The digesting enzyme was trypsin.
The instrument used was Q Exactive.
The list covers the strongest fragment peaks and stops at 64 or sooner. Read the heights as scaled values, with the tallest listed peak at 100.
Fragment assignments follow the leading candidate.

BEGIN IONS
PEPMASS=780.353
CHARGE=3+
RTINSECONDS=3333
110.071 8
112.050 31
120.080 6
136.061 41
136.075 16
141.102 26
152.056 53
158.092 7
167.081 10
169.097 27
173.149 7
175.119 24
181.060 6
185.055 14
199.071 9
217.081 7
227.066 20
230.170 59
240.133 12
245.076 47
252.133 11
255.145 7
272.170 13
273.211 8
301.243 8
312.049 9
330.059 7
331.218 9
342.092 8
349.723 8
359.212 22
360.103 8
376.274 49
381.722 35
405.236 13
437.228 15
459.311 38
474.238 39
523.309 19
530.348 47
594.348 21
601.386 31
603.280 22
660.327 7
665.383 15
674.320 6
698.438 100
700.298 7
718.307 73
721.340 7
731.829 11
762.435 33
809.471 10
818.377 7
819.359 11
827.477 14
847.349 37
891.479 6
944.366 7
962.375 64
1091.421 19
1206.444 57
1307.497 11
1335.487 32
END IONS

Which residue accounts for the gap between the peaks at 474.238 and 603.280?
With a residue mass of 129.043, glutamate (E) matches the gap of 129.042.

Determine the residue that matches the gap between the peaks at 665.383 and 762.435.
Gap: 97.052 | Match: proline (P) | Residue mass: 97.053

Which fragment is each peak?
376.27 [y1+]; 523.31 [y2+]; 594.35 [y3+]; 665.38 [y4+]; 762.44 [y5+]; 381.72 [y5++]; 891.48 [y6+]; 359.21 [b1+]; 474.24 [b2+]; 603.28 [b3+]; 718.31 [b4+]; 847.35 [b5+]; 962.38 [b6+]; 1091.42 [b7+]; 1206.44 [b8+]; 1335.49 [b9+]; 459.31 [y2-CH4SO+]; 530.35 [y3-CH4SO+]; 601.39 [y4-CH4SO+]; 698.44 [y5-CH4SO+]; 349.72 [y5-CH4SO++]; 827.48 [y6-CH4SO+]; 700.30 [b4-H2O+]; 944.37 [b6-H2O+]; 331.22 [a1+]; 819.36 [a5+]; 1307.50 [a9+]; 141.10 [PA-CO internal]; 169.10 [PA internal]; 217.08 [DE-CO internal]; 227.07 [DE-H2O internal]; 240.13 [PAA internal]; 245.08 [DE internal]; 342.09 [DED-H2O internal]; 360.10 [DED internal]; 230.17 [tag ion]

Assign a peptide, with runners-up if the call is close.
(tmt)-EDEDEDEDEIEPAAM(ox)K(tmt) (0.99)

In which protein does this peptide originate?
Nucleolin (NCL, P19338), residues 161 to 176.

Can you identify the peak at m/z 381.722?
m/z 381.722, ion y5++, the last 5 residues (PAAMK), charge 2+.

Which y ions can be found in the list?
y1, y2, y3, y4, y5 and y6.